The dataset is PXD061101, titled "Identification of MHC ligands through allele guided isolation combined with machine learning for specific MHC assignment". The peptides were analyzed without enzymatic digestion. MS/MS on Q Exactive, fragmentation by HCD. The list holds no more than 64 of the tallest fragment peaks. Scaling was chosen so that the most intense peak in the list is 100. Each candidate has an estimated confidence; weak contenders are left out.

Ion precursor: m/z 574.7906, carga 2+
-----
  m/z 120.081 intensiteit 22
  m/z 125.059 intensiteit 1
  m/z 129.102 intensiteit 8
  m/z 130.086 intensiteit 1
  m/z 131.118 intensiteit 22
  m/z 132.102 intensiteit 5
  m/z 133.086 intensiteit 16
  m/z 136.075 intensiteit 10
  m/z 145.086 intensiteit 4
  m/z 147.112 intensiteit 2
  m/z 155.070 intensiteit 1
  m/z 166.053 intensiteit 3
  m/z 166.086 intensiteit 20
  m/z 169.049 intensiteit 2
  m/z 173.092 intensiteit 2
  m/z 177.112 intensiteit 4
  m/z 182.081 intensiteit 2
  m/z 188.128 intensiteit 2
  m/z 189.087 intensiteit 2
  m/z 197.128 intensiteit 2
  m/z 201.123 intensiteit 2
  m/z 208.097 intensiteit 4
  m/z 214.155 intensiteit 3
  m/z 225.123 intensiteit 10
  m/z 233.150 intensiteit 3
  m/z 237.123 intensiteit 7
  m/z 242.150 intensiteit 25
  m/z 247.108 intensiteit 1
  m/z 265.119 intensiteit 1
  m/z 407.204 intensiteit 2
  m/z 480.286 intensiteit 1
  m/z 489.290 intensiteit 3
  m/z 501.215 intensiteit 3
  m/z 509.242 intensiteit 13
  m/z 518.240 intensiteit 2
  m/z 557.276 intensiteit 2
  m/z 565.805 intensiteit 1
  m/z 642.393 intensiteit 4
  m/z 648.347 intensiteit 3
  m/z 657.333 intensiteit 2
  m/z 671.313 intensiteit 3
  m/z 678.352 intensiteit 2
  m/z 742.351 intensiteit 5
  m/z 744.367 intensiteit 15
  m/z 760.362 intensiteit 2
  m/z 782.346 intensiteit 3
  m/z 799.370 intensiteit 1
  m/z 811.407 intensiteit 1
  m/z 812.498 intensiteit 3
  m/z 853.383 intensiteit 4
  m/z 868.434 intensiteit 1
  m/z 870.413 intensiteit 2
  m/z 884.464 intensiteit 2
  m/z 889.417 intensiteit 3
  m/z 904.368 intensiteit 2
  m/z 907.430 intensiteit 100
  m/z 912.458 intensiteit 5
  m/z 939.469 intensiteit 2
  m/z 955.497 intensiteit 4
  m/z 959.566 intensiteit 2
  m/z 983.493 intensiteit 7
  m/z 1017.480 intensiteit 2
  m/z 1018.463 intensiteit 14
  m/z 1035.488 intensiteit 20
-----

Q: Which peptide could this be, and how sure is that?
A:
1. IQYSRYTAF (0.99)

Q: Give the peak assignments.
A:
y7 907.43
b2 242.15
F immonium 120.08
y1 166.09
y8 1035.49
y6 744.37
y8-NH3 1018.46
y8-H2O 2+ 509.24
Y immonium 136.08
b2-NH3 225.12
y2 237.12
b8 983.49
b7 912.46
a8 955.50
a2 214.16
y7-H2O 889.42
b5 648.35
a7 884.46
int. YSR 407.20
y8-H2O 1017.48
int. TA 173.09
y5 657.33
b6 811.41
int. YT-H2O 247.11
int. YT 265.12

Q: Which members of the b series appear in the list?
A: b2, b5, b6, b7 and b8.

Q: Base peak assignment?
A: The signal at m/z 907.430 corresponds to y7, namely the last 7 residues (YSRYTAF), charge 1+.